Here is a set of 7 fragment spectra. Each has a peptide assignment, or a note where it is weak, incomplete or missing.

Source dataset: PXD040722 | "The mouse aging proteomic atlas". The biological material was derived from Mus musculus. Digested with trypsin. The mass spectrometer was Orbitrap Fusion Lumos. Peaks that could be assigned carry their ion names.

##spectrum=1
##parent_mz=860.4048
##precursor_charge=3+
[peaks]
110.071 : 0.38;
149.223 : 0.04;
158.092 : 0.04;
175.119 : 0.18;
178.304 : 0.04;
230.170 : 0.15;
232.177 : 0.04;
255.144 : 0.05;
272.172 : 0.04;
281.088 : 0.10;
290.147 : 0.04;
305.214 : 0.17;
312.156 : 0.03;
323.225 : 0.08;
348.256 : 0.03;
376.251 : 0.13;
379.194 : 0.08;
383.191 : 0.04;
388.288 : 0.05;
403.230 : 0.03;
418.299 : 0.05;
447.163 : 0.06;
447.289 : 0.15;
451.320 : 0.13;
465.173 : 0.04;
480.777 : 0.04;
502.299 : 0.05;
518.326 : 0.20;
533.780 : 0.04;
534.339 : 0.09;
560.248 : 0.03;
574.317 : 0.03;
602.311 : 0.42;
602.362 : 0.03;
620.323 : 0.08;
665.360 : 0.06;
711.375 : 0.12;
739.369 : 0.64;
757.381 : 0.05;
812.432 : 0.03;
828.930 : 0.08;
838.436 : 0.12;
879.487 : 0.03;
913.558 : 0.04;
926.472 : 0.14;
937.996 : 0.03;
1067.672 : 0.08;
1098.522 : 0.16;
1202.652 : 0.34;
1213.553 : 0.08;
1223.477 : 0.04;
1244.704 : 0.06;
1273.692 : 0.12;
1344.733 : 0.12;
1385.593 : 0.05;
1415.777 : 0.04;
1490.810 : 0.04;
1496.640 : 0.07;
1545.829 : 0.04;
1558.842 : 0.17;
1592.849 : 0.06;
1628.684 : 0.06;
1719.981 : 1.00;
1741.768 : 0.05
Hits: unassigned

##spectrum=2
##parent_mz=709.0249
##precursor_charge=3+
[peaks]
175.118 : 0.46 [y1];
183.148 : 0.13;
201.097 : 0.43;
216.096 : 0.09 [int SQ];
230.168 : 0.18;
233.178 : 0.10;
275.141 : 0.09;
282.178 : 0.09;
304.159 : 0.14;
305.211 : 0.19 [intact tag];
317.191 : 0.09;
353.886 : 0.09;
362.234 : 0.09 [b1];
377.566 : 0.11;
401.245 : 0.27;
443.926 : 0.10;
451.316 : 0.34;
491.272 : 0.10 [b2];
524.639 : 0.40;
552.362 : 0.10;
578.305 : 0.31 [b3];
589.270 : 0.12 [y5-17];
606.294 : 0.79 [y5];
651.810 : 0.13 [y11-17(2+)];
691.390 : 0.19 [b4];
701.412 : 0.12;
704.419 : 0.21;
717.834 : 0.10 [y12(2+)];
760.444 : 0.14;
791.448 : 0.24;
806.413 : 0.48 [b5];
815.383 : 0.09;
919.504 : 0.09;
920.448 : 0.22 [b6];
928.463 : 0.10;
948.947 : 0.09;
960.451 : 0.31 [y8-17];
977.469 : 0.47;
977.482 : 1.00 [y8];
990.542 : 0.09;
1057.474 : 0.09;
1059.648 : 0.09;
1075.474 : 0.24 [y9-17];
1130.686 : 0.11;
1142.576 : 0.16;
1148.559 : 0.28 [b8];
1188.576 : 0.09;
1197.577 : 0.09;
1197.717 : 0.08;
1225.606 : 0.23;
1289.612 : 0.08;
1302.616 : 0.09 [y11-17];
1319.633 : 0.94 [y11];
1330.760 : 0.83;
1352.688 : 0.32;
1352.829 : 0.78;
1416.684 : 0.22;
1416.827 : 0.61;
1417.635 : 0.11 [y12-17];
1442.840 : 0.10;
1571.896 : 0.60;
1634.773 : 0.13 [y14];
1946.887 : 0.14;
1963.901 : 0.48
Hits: {"(tmtpro)-GESLDNLDSQRPGSW(kyn)R": "fairly confident, 85%"}
Bond coverage: 9 of 15; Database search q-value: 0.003; Order not fixed by the main ion series: L7-D8, S9-R11, P12-W15

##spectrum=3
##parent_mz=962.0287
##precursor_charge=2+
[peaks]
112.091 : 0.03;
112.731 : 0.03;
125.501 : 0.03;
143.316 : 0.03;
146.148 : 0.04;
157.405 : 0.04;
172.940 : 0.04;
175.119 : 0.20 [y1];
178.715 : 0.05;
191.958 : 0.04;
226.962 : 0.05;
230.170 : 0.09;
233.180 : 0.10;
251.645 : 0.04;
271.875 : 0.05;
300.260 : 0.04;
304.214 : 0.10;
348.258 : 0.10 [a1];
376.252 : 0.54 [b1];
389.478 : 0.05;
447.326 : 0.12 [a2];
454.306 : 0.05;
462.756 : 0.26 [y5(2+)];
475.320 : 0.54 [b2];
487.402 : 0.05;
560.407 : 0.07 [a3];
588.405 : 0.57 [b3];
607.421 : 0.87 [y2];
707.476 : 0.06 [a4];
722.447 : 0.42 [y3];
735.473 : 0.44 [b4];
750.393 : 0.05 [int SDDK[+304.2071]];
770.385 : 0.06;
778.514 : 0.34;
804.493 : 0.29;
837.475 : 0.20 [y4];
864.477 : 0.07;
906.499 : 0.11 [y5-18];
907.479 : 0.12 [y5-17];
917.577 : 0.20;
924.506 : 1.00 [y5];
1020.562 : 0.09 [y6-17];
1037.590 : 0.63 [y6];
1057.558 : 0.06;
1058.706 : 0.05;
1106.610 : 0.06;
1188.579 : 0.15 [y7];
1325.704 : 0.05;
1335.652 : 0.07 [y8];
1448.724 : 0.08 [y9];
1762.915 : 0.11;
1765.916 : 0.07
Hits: {"[+304.2071]-AVLFC[+47.9847]LSDDK[+304.2071]R": "tentative, 40%"}

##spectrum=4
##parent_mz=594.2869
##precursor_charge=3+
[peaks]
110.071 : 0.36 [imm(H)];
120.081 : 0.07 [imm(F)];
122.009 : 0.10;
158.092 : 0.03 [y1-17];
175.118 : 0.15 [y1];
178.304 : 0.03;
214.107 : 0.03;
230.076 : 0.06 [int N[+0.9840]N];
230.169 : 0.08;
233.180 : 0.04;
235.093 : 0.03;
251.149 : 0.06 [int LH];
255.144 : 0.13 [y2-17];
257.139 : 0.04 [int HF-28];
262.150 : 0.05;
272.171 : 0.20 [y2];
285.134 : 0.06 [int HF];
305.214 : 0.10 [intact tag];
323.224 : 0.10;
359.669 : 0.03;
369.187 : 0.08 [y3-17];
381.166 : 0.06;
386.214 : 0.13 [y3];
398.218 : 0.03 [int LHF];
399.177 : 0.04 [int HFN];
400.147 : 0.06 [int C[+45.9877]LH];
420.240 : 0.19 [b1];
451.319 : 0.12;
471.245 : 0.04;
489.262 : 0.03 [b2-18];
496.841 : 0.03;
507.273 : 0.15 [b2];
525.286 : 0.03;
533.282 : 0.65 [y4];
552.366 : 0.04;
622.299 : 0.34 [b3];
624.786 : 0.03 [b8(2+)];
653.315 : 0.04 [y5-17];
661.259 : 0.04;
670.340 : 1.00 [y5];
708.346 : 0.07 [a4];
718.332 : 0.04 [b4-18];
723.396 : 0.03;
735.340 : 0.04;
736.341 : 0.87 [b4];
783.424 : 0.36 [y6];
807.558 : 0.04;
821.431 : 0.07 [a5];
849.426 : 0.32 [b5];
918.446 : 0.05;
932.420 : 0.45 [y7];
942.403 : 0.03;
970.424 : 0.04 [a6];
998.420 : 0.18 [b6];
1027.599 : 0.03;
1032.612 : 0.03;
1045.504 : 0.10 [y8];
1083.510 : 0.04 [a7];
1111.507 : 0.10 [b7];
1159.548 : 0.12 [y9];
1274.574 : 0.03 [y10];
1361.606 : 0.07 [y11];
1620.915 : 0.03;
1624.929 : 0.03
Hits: {"[+304.2071]-DSN[+0.9840]NLC[+45.9877]LHFNPR": "fairly confident, 90%"}

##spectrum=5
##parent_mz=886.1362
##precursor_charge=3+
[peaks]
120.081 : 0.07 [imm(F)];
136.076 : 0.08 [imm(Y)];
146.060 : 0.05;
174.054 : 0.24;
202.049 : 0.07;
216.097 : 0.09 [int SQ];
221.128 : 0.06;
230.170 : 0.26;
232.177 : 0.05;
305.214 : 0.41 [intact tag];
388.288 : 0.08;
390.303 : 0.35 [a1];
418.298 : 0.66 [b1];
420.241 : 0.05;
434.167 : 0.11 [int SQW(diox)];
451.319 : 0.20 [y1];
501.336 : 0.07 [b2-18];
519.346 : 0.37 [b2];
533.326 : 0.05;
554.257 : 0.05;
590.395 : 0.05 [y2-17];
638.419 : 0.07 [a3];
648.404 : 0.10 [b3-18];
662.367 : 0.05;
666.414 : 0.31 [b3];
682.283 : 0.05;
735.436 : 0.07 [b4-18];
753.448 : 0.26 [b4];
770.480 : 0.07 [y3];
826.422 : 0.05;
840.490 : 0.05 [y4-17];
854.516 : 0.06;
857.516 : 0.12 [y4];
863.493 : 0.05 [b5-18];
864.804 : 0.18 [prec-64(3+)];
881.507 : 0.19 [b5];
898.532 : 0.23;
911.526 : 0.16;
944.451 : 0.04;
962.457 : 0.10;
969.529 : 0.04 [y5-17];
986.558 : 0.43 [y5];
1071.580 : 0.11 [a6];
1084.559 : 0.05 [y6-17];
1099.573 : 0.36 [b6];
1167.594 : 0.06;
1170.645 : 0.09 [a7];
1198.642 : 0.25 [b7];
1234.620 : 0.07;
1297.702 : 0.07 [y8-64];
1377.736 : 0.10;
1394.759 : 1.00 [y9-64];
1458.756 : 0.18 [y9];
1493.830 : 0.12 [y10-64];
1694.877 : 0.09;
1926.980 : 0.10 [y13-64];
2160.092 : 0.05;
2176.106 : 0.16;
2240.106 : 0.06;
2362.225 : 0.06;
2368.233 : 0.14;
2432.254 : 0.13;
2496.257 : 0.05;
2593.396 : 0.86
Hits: {"(tmtpro)-ITFSQW(diox)VPLM(ox)DESYRK(tmtpro)": "leaning, 75%", "(tmtpro)-ITFSQW(diox)VP(ox)LMDESYRK(tmtpro)": "doubtful, 15%"}
Localization is not certain.

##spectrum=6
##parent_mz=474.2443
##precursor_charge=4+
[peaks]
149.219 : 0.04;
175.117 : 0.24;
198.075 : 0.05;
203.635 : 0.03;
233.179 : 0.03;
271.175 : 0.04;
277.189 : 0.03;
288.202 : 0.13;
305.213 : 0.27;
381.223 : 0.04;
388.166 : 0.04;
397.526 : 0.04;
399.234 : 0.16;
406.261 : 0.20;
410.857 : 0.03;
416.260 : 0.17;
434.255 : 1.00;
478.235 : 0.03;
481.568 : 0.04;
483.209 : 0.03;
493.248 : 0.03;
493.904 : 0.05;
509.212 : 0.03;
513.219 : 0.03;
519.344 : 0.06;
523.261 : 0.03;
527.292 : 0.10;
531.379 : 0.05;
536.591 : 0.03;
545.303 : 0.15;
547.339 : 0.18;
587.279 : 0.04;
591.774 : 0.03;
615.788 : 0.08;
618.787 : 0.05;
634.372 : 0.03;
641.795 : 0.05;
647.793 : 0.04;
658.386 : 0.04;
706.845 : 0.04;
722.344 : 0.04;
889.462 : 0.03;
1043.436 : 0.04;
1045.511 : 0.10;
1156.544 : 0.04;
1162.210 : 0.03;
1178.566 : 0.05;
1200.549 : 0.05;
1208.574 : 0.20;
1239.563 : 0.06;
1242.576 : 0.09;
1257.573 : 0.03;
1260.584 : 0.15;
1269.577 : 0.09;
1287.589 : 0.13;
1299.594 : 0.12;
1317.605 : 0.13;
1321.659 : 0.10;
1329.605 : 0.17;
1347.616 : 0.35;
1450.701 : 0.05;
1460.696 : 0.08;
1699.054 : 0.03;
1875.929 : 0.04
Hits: no peptide assigned

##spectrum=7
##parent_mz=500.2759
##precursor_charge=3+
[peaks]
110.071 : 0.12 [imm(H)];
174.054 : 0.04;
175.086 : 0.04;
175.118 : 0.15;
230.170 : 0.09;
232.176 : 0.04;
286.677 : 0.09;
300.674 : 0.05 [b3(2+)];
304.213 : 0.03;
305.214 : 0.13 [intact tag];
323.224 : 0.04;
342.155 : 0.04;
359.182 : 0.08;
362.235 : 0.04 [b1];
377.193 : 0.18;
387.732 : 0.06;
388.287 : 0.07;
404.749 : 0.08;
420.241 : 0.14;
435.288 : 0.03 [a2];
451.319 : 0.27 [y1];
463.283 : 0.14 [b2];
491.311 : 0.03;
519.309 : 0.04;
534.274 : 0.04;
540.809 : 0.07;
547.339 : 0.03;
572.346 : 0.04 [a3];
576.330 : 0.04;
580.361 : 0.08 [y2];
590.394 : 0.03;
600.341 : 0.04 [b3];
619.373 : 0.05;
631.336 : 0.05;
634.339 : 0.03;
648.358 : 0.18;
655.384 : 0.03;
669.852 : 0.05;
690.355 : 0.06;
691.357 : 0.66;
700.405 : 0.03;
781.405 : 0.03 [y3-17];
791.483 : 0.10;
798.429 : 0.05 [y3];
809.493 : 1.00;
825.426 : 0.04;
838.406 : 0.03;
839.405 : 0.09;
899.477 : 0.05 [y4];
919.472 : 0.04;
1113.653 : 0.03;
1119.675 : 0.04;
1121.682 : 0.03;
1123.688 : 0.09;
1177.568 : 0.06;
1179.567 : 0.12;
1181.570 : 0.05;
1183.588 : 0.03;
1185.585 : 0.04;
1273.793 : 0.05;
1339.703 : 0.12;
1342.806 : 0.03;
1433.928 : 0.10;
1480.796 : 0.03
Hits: {"(tmtpro)-GTHTW(diox)EK(tmtpro)": "fairly confident, 90%"}
Bond coverage: 6 of 6; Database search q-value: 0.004; Order not fixed by the main ion series: none